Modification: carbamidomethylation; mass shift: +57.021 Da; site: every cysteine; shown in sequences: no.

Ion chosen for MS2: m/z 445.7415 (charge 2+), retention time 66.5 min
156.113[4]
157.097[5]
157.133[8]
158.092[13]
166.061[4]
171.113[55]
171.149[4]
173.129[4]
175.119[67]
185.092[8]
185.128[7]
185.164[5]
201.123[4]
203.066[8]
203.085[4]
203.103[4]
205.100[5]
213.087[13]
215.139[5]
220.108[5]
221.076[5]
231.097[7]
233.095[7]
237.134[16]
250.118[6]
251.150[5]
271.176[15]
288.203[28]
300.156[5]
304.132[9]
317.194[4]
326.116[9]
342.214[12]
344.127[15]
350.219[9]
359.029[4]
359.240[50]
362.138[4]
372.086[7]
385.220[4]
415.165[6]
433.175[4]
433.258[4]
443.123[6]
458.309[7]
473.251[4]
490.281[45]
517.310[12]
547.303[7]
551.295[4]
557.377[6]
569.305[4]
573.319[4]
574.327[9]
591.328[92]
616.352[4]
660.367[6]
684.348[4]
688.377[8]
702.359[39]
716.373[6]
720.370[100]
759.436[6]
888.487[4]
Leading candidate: GLETMALR - 65%; GIETMALR - 35%
Measured neutral mass: 889.468 Da
Identified fragments for the first candidate: 157.133: int AL-CO; 158.092: y1-NH3; 171.113: b2; 175.119: y1; 185.128: int AL; 203.085: int MA; 203.103: int ET-CO; 205.100: int TM-CO; 213.087: int ET-H2O; 231.097: int ET; 233.095: int TM; 271.176: y2-NH3; 288.203: y2; 300.156: b3; 304.132: int TMA; 342.214: y3-NH3; 344.127: int ETM-H2O; 359.240: y3; 362.138: int ETM; 433.175: int ETMA; 473.251: y4-NH3; 490.281: y4; 573.319: y5-H2O; 591.328: y5; 702.359: y6-H2O; 720.370: y6

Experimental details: Species in the dataset: Alteromonas macleodii and Ruegeria pomeroyi DSS-3. The sample: strain: DSS-3; material: cells; medium: glucose + acetate. The proteins were cleaved with trypsin. Spectra were acquired on Orbitrap Fusion.